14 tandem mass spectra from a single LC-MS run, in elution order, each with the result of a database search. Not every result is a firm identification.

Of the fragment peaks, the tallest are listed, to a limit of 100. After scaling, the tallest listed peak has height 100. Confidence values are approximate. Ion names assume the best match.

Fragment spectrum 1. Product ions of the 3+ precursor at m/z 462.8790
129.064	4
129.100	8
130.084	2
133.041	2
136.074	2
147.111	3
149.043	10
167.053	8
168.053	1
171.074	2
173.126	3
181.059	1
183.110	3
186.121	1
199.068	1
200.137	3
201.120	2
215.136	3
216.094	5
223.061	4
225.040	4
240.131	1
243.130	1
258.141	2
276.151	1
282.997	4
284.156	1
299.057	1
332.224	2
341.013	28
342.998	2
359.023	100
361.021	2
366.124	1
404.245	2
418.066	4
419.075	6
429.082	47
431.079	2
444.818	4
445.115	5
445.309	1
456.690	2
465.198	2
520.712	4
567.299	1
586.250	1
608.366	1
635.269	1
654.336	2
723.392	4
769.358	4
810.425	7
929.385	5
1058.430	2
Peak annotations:
147.11 → y1 +K
276.15 → y2 +E
404.25 → y3 +K
567.30 → y4 +Y
284.16 → y4^2+
654.34 → y5 +S
769.36 → y6 +D
929.39 → y7 +C[Carbamidomethyl]
465.20 → y7^2+
1058.43 → y8 +E
216.09 → b2 +TN
129.10 → y1-H2O
130.08 → y1-NH3
258.14 → y2-H2O
456.69 → y7-NH3^2+
520.71 → y8-H2O^2+
199.07 → b2-NH3
133.04 → imm. C(cam)
136.07 → imm. Y
Top candidate: TNLEC[Carbamidomethyl]DSYKEK
Confidence: 90%
Other possibilities: n/a
Elemental formula: C57H91N15O23S
Bonds covered: 9 of 10
Precursor neutral mass: 1385.615 Da

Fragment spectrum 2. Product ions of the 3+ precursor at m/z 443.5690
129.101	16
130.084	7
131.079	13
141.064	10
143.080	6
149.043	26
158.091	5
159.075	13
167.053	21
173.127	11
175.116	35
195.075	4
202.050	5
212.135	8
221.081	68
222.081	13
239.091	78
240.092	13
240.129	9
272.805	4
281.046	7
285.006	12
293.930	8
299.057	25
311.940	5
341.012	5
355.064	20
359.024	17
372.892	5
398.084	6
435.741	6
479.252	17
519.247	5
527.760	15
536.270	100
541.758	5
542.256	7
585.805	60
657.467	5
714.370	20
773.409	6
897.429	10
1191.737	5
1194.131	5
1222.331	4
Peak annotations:
175.12 → y1 +R
714.37 → y6
435.74 → y7^2+ +R
479.25 → y8^2+ +S
536.27 → y9^2+ +N
585.81 → y10^2+ +V
159.08 → b2 +GT
158.09 → y1-NH3
527.76 → y9-NH3^2+
141.06 → b2-H2O
240.13 → b3-H2O
131.08 → a2
Top candidate: GTVNSRPEVVDR
Confidence: 90%
Other possibilities: n/a
Elemental formula: C54H93N19O20
Bonds covered: 6 of 11
Precursor neutral mass: 1327.685 Da

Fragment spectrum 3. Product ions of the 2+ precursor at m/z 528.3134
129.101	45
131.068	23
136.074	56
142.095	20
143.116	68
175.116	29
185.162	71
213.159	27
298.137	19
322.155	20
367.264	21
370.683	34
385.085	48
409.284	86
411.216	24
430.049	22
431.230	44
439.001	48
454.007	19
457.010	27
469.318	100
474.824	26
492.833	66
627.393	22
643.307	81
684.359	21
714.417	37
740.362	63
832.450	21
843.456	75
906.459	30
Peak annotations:
175.12 → y1 +R
627.39 → y6
714.42 → y7 +S
843.46 → y8 +E
213.16 → b2 +VL
411.22 → b4-H2O
185.16 → a2
Top candidate: VLESVPGAKR
Confidence: 90%
Other possibilities: n/a
Elemental formula: C46H82N14O14
Bonds covered: 4 of 9
Precursor neutral mass: 1054.612 Da

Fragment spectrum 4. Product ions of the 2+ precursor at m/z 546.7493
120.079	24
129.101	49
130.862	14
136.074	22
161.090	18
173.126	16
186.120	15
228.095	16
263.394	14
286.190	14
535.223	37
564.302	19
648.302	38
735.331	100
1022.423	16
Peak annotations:
735.33 → y7
228.10 → b5-NH3^2+
Top candidate: KDNGGTEESR
Confidence: 60%
Other possibilities: something else (confidence 40%)
Precursor neutral mass: 1091.484 Da

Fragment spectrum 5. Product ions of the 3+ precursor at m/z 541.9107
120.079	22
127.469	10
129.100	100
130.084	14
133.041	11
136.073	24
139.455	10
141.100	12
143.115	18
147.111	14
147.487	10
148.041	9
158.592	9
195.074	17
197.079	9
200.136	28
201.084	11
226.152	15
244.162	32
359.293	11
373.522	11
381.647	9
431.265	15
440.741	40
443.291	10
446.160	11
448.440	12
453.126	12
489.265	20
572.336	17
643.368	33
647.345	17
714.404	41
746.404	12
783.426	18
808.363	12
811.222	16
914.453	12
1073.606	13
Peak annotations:
147.11 → y1 +K
244.16 → y2 +P
443.29 → y4 +AK
572.34 → y5 +E
643.37 → y6 +A
714.40 → y7 +A
129.10 → y1-H2O
130.08 → y1-NH3
226.15 → y2-H2O
133.04 → imm. C(cam)
Top candidate: GGEM[Oxidation]MEC[Carbamidomethyl]VAAEAKPK
Confidence: 45%
Other possibilities: GGEMM[Oxidation]EC[Carbamidomethyl]VAAEAKPK (confidence 45%)
Precursor neutral mass: 1622.710 Da

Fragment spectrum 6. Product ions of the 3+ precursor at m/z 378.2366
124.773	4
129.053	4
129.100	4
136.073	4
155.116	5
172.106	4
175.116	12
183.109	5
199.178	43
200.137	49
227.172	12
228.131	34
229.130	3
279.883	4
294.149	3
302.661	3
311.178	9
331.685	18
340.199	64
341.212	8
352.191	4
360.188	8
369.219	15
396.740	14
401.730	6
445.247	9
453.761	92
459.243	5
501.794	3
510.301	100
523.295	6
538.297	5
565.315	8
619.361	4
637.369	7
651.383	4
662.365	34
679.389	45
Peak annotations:
175.12 → y1 +R
369.22 → y3 +PP
679.39 → y6 +PGR
340.20 → y6^2+
396.74 → y7^2+ +I
453.76 → y8^2+ +N
510.30 → y9^2+ +L
227.17 → b2 +IL
341.21 → b3 +N
352.19 → y3-NH3
565.32 → y5-NH3
662.37 → y6-NH3
331.69 → y6-NH3^2+
445.25 → y8-NH3^2+
199.18 → a2
200.14 → LN-CO internal
228.13 → LN internal
311.18 → PGR internal
Top candidate: ILNIPGRPPR
Confidence: 99%
Other possibilities: n/a
Elemental formula: C51H89N17O12
Bonds covered: 6 of 9
Precursor neutral mass: 1131.688 Da

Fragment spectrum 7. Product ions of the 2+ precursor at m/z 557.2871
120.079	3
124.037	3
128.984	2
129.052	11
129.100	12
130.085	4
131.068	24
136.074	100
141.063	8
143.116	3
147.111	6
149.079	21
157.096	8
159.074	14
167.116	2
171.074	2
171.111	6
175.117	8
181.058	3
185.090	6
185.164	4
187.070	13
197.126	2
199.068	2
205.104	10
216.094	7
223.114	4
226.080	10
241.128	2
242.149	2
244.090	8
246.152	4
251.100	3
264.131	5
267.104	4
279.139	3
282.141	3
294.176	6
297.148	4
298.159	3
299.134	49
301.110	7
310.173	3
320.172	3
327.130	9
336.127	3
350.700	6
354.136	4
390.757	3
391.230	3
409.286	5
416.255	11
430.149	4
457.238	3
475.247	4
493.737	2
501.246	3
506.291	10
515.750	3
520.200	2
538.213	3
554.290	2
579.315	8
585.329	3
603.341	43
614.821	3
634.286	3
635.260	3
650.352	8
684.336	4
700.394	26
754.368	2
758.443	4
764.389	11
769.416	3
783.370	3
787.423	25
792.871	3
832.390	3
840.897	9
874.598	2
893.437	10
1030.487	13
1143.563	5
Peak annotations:
147.11 → y1 +K
310.17 → y2 +Y
506.29 → y4 +PV
603.34 → y5 +P
700.39 → y6 +P
350.70 → y6^2+
787.42 → y7 +S
327.13 → b2 +YY
129.10 → y1-H2O
130.09 → y1-NH3
391.23 → y3-H2O
769.42 → y7-H2O
299.13 → a2
157.10 → SP-CO internal
185.09 → SP internal
197.13 → PV internal
251.10 → YS internal
264.13 → SPP-H2O internal
282.14 → SPP internal
294.18 → PPV internal
457.24 → PPVY internal
554.29 → PPPVY internal
136.07 → imm. Y
Top candidate: YYSPPPVYK
Confidence: 99%
Other possibilities: n/a
Elemental formula: C56H76N10O14
Bonds covered: 6 of 8
Precursor neutral mass: 1112.560 Da
Likely co-fragmented peptide: IGENEPSEHSIHENAYGLAR [z=4] - b2 171.11, y1 175.12, y2 246.15, y4 416.26, y5 579.32, y6 650.35, y8 893.44, y9 1030.49

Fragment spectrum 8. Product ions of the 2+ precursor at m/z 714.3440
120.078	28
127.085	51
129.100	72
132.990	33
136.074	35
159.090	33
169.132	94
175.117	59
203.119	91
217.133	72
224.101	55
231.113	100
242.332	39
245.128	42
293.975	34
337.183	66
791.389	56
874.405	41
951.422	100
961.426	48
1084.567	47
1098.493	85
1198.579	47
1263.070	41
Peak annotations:
175.12 → y1 +R
791.39 → y7
951.42 → y8 +C[Carbamidomethyl]
1098.49 → y9 +F
231.11 → b2 +VM
203.12 → a2
120.08 → imm. F
Top candidate: VMVFC[Carbamidomethyl]NTLNSSR
Confidence: 90%
Other possibilities: n/a
Elemental formula: C59H98N18O19S2
Bonds covered: 5 of 11
Organism: Arabidopsis thaliana
Precursor neutral mass: 1426.673 Da

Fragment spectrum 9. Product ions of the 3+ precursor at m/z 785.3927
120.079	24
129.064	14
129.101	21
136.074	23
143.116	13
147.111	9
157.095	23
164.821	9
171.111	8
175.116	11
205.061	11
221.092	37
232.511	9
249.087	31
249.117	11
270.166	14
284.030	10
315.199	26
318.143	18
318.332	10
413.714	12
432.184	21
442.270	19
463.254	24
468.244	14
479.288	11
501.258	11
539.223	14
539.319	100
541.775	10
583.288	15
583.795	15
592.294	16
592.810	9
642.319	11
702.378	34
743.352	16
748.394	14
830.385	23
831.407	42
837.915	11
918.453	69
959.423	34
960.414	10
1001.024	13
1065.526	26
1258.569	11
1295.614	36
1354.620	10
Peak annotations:
147.11 → y1 +K
171.11 → b2 +IG
702.38 → b7
918.45 → b9 +TD
1065.53 → b10 +F
837.92 → b16^2+
129.10 → y1-H2O
143.12 → a2
120.08 → imm. F
136.07 → imm. Y
Top candidate: IGVDGLFTDFTGSLHNYQELK
Confidence: 90%
Other possibilities: n/a
Elemental formula: C107H160N26O34
Bonds covered: 6 of 20
Precursor neutral mass: 2353.156 Da

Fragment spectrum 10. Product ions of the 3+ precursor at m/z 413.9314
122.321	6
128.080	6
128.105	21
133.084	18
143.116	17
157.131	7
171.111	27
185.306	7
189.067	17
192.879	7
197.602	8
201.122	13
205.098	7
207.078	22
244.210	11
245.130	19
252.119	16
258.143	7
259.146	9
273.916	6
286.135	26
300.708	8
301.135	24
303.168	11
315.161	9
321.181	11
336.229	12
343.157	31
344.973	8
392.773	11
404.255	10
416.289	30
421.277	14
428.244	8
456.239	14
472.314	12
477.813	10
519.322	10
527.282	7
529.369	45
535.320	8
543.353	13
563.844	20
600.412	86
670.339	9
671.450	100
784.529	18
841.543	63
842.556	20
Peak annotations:
416.29 → y3 +LRK
529.37 → y4 +I
600.41 → y5 +A
300.71 → y5^2+
671.45 → y6 +A
336.23 → y6^2+
784.53 → y7 +L
392.77 → y7^2+
841.54 → y8 +G
421.28 → y8^2+
477.81 → y9^2+ +L
563.84 → y11^2+ +GD
171.11 → b2 +IG
286.14 → b3 +D
456.24 → b5 +LG
143.12 → a2
258.14 → a3
428.24 → a5
343.16 → GDLG internal
Top candidate: IGDLGLAAILRK
Confidence: 99%
Other possibilities: n/a
Elemental formula: C56H102N16O15
Bonds covered: 9 of 11
Precursor neutral mass: 1238.772 Da

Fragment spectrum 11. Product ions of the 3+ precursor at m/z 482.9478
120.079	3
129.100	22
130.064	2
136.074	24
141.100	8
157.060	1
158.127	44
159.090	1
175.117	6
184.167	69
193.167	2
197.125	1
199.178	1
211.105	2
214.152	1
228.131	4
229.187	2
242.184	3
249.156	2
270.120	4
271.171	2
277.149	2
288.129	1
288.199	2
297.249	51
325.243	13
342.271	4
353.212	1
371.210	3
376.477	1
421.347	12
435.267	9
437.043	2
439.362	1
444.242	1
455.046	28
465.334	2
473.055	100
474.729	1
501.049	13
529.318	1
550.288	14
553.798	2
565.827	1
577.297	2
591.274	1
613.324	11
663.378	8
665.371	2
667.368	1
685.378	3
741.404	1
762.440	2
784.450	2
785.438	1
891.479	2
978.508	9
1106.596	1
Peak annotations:
175.12 → y1 +R
288.20 → y2 +I
435.27 → y3 +F
550.29 → y4 +D
663.38 → y5 +L
762.44 → y6 +V
891.48 → y7 +E
978.51 → y8 +S
1106.60 → y9 +K
553.80 → y9^2+
228.13 → b2 +VQ
685.38 → b6
784.45 → b7 +V
271.17 → y2-NH3
665.37 → y11-H2O^2+
211.11 → b2-NH3
667.37 → b6-H2O
120.08 → imm. F
Top candidate: VQLKSEVLDFIR
Confidence: 90%
Other possibilities: n/a
Elemental formula: C66H111N17O19
Bonds covered: 10 of 11
Organism: Arabidopsis thaliana
Precursor neutral mass: 1445.822 Da

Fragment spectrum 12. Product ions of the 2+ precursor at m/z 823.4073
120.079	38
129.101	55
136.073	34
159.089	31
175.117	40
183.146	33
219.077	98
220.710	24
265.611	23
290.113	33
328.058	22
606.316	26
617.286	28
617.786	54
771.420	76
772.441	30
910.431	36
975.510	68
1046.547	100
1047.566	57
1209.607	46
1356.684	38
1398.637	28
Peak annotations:
175.12 → y1 +R
771.42 → y7
975.51 → y9 +GF
1046.55 → y10 +A
1209.61 → y11 +Y
1356.68 → y12 +F
219.08 → b2 +M[Oxidation]A
290.11 → b3 +A
120.08 → imm. F
136.07 → imm. Y
Top candidate: M[Oxidation]AAFYAGFPETVAVR
Confidence: 90%
Other possibilities: n/a
Elemental formula: C76H112N18O21S
Bonds covered: 7 of 14
Organism: Arabidopsis thaliana
Precursor neutral mass: 1644.800 Da

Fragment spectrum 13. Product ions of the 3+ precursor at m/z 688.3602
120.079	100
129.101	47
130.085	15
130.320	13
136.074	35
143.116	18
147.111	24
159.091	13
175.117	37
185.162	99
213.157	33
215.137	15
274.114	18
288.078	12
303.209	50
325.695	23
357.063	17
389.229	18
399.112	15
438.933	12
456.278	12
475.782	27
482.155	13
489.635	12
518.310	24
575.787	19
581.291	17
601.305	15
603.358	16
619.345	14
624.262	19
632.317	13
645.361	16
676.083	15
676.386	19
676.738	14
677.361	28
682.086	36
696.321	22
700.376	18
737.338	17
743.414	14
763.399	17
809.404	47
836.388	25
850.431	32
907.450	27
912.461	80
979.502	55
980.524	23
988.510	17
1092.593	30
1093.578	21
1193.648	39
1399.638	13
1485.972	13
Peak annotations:
175.12 → y1 +R
303.21 → y2 +K
581.29 → y4 +YD
696.32 → y5 +D
809.40 → y6 +I
979.50 → y8 +GI
1092.59 → y9 +L
1193.65 → y10 +T
213.16 → b2 +VL
185.16 → a2
288.08 → DGD internal
456.28 → LQTL internal
136.07 → imm. Y
Top candidate: VLEDGDLQTLGIIDYDKR
Confidence: 90%
Other possibilities: n/a
Elemental formula: C90H147N23O32
Bonds covered: 9 of 17
Precursor neutral mass: 2062.059 Da

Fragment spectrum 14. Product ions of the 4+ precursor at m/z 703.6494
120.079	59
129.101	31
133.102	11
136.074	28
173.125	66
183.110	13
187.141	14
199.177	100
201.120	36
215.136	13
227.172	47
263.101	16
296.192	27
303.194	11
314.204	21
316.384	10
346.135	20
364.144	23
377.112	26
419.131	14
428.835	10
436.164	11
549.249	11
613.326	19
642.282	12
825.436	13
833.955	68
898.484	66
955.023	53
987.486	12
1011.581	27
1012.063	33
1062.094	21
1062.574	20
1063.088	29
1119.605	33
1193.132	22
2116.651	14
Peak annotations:
833.96 → y15^2+
898.48 → y16^2+ +E
955.02 → y17^2+ +I
1011.58 → y18^2+ +L
1062.09 → y19^2+ +T
1119.61 → y20^2+ +D
1193.13 → y21^2+ +F
227.17 → b2 +LI
314.20 → b3 +S
129.10 → y1-H2O
296.19 → b3-H2O
199.18 → a2
173.13 → IS-CO internal
183.11 → IS-H2O internal
187.14 → TL-CO internal
201.12 → IS internal
215.14 → TL internal
263.10 → FD internal
346.14 → FDT-H2O internal
364.14 → FDT internal
120.08 → imm. F
Top candidate: LISIFDTLIEPC[Carbamidomethyl]AISRPIRIDGALK
Confidence: 90%
Other possibilities: n/a
Elemental formula: C127H215N33O36S
Bonds covered: 9 of 24
Precursor neutral mass: 2810.568 Da

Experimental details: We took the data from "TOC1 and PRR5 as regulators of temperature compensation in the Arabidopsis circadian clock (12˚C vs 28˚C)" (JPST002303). Sample species: Arabidopsis thaliana. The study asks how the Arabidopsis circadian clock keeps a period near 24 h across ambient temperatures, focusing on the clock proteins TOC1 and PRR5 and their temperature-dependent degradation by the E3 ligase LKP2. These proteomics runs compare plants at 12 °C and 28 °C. The peptides come from proteins digested with trypsin. Tandem mass spectra were obtained on Orbitrap Exploris 480 by means of HCD fragmentation.